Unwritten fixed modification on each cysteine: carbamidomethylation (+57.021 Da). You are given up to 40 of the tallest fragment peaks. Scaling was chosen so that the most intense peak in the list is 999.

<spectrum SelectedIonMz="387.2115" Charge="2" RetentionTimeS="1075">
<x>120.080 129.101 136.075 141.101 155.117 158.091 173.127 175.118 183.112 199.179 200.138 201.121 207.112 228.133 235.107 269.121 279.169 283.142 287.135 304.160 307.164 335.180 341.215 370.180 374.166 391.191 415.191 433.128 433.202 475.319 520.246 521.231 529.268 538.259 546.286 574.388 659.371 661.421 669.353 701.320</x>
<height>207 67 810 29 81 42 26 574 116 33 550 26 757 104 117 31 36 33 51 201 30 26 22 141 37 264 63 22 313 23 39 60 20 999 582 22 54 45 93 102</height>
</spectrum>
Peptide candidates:
1) NILDNGK	80%
2) none of these	20%
Peak annotations:
y4 433.202
y5 546.286
y6 659.371
b2 228.133
b3 341.215
y1-H2O 129.101
y4-H2O 415.191
a2 200.138

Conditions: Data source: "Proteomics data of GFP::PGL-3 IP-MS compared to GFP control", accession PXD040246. Sampled organism(s): Caenorhabditis elegans. Conditions of this sample: material: embryos; treatment: heat stress (26 °C); extract: GFP-Trap immunoprecipitation. The peptides come from proteins digested with trypsin. MS/MS on Orbitrap Exploris 480, fragmentation by HCD.